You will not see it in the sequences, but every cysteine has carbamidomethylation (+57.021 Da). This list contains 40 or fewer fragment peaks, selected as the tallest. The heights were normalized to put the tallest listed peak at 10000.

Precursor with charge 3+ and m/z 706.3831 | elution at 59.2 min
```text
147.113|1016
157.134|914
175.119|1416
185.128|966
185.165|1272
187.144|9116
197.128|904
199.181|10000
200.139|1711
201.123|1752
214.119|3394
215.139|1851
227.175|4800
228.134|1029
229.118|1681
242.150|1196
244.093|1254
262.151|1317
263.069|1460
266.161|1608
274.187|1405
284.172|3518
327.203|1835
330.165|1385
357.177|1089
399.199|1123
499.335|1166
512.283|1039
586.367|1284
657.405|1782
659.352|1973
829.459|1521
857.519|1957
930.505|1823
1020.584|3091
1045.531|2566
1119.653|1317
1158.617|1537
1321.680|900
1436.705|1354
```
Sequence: LIVNLQDYLDTGLFLDHK
Est. probability: 0.99
Other contenders: none
Modifications: none | Theoretical neutral mass: 2116.1205 Da | Mass error: +3.3 ppm | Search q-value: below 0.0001 | Protein: Ribosomal RNA large subunit methyltransferase K/L (rlmL, B6ELD3) | Position in protein: 511-528 | Stretches of unproven order: V3-Q6, G12-L13
Marked peaks: 147.113 y1 | 199.181 a2 | 200.139 int. NL-CO | 201.123 int. LD-CO | 214.119 int. VN | 227.175 b2 | 228.134 int. NL | 229.118 int. LD | 242.150 int. LQ | 244.093 int. QD | 266.161 y2-H2O | 284.172 y2 | 327.203 int. IVN | 357.177 int. LQD | 399.199 y3 | 512.283 y4 | 659.352 y5 | 829.459 y7 | 930.505 y8 | 1045.531 y9 | 1158.617 y10 | 1321.680 y11 | 1436.705 y12
Likely co-fragmented peptide: TIDLIKEDLGQIDM(+15.99)VVYSLASPVRK, charge 4, m/z 705.64; its peaks: 215.139 b2 | 330.165 b3 | 499.335 y4 | 586.367 y5 | 657.405 y6 | 857.519 y8 | 1020.584 y9 | 1119.653 y10

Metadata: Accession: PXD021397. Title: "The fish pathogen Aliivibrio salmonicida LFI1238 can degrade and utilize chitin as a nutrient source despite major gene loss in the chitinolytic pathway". Sample source (organism): Aliivibrio salmonicida LFI1238. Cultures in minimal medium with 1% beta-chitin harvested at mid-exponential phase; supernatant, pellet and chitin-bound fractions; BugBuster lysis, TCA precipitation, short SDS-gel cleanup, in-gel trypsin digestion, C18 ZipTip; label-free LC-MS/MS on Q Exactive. Recorded for this sample: strain: LFI1238; medium: minimal medium with 1% beta-chitin as sole carbon source; time: mid-exponential phase. Proteins were cut into peptides with trypsin. Acquisition details: instrument Q Exactive, fragmentation HCD.